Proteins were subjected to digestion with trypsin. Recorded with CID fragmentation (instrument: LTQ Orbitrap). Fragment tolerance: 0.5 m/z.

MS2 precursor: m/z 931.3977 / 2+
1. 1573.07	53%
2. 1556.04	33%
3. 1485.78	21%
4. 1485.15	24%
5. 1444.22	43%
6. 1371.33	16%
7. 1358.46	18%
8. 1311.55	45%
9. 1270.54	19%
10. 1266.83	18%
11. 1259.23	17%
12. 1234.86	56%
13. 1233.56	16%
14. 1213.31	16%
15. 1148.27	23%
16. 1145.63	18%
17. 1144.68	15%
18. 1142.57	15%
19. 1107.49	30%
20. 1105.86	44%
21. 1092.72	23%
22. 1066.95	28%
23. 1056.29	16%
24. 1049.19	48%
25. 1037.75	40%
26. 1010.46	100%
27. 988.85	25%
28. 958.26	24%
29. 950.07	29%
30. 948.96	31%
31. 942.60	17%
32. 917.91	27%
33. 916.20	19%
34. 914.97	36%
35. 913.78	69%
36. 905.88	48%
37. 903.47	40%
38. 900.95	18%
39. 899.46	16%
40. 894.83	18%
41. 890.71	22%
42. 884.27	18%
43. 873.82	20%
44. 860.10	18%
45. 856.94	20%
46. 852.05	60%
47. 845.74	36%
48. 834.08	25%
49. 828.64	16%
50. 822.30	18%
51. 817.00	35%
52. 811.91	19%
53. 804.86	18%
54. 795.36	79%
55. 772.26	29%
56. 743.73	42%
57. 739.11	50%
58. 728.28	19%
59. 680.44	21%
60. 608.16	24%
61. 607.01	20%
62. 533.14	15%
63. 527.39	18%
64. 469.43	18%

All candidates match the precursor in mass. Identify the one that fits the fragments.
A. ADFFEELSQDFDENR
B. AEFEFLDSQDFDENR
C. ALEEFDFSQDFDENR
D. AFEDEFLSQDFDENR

AFEDEFLSQDFDENR, choice D.

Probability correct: 99%
What each peak is: 1010.46: y8; 795.36: y6; 852.05: b7; 739.11: b6; 1444.22: b12; 834.08: b7-H2O; 1270.54: y10; 822.30: y13++; 533.14: y4